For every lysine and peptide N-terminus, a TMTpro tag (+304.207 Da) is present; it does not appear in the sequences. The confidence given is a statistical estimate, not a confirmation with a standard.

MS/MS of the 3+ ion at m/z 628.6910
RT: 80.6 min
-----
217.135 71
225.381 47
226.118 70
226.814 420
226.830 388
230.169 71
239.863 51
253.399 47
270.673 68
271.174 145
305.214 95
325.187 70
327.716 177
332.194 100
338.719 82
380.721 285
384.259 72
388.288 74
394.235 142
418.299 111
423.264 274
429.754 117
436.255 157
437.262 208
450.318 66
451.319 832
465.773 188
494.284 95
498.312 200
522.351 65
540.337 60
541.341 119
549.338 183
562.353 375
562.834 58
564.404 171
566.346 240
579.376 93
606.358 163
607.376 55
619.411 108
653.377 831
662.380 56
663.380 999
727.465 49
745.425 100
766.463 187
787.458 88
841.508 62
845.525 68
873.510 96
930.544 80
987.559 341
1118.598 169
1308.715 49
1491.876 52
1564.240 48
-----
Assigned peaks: 451.319 y1 +K | 566.346 y2 +D | 653.377 y3 +S | 766.463 y4 +I | 436.255 b1 +M | 549.338 b2 +I | 606.358 b3 +G | 663.380 b4 +G | 873.510 b6 +PI | 930.544 b7 +G | 987.559 b8 +G | 1118.598 b9 +M | 845.525 a6 | 325.187 internal-IGGP | 305.214 intact tag
Call: MIGGPIGGMISDK - high
Modifications: only the fixed ones
Backbone bonds with an ion: 11 of 12
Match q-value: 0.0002
Probable co-eluting peptide: SGLPQAALNYIK (3+, m/z 628.38): 562.353 b3 | 564.404 y2 | 727.465 y3 | 787.458 b5 | 841.508 y4 | 1491.876 y11

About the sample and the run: Proteins were digested with trypsin. Source instrument: Orbitrap Fusion Lumos.